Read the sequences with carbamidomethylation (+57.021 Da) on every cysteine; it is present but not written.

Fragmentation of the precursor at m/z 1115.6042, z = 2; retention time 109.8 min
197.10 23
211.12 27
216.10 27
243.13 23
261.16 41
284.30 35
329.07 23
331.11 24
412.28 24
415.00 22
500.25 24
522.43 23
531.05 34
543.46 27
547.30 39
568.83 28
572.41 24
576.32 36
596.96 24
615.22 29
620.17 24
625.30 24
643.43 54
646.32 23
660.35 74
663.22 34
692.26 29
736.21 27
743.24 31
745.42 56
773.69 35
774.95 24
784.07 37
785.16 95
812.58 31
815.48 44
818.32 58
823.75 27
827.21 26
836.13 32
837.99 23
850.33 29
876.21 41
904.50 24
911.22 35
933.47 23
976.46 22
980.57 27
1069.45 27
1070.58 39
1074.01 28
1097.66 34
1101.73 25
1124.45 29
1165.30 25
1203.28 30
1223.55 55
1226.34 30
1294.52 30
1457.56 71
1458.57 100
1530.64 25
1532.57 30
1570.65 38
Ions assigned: b6 660.35, y13 1457.56, y7 745.42, y11 or b11 1223.55, b6-NH3 643.43, b2 261.16, y14 1570.65, y12 1294.52, b5-NH3 572.41, y6 646.32, b2-H2O 243.13
ID: IFITNAIYADTYVVIAVTDK, 0.90
PTMs: none | Theoretical neutral mass: 2229.1933 Da | Precursor error: +0.3 ppm | Share of listed intensity explained: 22% | Bonds covered: 6 of 19 | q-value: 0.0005 | Source protein: Acyl-CoA dehydrogenase, C-terminal domain protein (HMPREF0389_00744, D6GPX1) | Position in protein: 155-174 | Taxon: Filifactor alocis | Precursor neutral mass: 2229.194 Da

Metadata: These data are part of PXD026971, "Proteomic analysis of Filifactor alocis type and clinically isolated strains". The sample was taken from Filifactor alocis. Sample details: material: cells; medium: fastidious anaerobe agar; time: 3 days; extract: tryptic digest (PreOmics iST). Proteins were subjected to digestion with trypsin. The instrument in this experiment was Orbitrap Fusion; ions were fragmented by HCD. Expect fragment mass errors of up to 0.5 m/z.